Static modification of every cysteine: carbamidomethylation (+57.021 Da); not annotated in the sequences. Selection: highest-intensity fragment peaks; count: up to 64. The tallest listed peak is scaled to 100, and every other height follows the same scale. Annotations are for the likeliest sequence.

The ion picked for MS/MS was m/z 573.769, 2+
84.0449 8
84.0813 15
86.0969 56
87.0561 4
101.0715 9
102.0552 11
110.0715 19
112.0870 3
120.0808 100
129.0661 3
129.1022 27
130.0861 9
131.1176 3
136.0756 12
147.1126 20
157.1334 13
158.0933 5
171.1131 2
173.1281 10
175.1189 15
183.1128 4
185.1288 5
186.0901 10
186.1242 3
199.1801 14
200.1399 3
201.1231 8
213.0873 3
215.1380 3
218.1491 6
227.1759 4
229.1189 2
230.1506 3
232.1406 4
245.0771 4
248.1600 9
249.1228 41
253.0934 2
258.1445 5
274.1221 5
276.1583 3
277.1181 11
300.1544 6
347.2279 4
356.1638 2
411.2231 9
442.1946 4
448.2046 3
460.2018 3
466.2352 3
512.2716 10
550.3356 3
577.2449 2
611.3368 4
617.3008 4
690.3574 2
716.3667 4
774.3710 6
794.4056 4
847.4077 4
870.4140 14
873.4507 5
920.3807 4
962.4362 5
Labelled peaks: 147.1126 y(1) +K | 248.1600 y(2) +T | 411.2231 y(3) +Y | 512.2716 y(4) +T | 611.3368 y(5) +V | 870.4140 y(8) +GSD | 277.1181 b(2) +FE | 129.1022 y(1)-H2O | 130.0861 y(1)-NH3 | 230.1506 y(2)-H2O | 249.1228 a(2) | 173.1281 VT-CO internal | 183.1128 VT-H2O internal | 201.1231 VT internal | 84.0449 imm E-H2O | 84.0813 imm K-NH3 | 102.0552 imm E | 120.0808 imm F | 136.0756 imm Y
ID: FEGSDVTYTK (99%)
Calculated mass: 1145.5241 Da
Explained intensity: 54%
Cleavages seen: 6 of 9
Observed mass: 1145.523 Da
Order taken from the database: F1-E2, G3-D5

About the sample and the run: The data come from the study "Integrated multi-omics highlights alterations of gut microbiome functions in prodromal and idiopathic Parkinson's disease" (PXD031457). Cleavage enzyme: trypsin. These spectra were measured on Q Exactive HF.